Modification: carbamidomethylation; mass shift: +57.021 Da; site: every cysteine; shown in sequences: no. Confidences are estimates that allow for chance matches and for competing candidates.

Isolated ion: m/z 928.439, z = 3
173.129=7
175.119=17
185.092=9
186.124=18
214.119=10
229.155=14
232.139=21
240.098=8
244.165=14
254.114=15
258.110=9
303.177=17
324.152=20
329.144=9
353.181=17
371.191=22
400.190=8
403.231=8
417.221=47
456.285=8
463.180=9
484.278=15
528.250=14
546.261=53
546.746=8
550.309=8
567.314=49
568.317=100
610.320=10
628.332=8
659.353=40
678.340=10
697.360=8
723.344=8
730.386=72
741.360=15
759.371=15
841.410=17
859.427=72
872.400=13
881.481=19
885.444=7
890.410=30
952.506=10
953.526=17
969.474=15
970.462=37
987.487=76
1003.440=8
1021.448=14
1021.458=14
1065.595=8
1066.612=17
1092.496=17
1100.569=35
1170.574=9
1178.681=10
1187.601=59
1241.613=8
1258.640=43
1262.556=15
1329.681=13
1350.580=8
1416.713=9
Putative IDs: {"PSSVLGSMMMASTSSAASLQEALENAGR": "firm, 99%"}
Formula: C112H191N33O43S3; Share of listed intensity explained: 70%; Source protein: Nuclear pore complex protein Nup155 (Nup155, A0A8C2N6I4); Protein positions: 2-29; Species: Cricetulus griseus
Explained peaks:
ion	m/z
y1	175.12
b2	185.09
y2	232.14
int(QE-H2O)	240.10
b3-H2O	254.11
int(QE)	258.11
y3	303.18
int(QEA)	329.14
b4-H2O	353.18
b4	371.19
y4-NH3	400.19
y4	417.22
a5	456.29
b5	484.28
y5-H2O	528.25
y5	546.26
b7-H2O	610.32
b7	628.33
y6	659.35
y7	730.39
b8-H2O	741.36
b8	759.37
y8-H2O	841.41
y8	859.43
b9-H2O	872.40
b9	890.41
y9-H2O	969.47
y9-NH3	970.46
y9	987.49
b10-H2O	1003.44
b10	1021.45
b11	1092.50
y10	1100.57
y11-NH3	1170.57
y11	1187.60
y12-NH3	1241.61
y12	1258.64
b13-H2O	1262.56
y13	1329.68
y14	1416.71

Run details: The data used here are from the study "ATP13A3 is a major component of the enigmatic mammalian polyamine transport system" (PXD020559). Sample from Cricetulus griseus. The study asks why mutant Chinese hamster ovary cells (CHO-MG) take up less polyamine and resist the polyamine synthesis inhibitor MGBG. Label-free membrane proteomics compared four biological replicates each of wild-type CHO and CHO-MG cells, alongside genome sequencing and knockdown or complementation of ATP13A3. For digestion, trypsin was used. The experiment used Q Exactive HF as its mass spectrometer. Peaks come from MaxQuant's processed lists, in which most multiply charged fragments are given as 1+.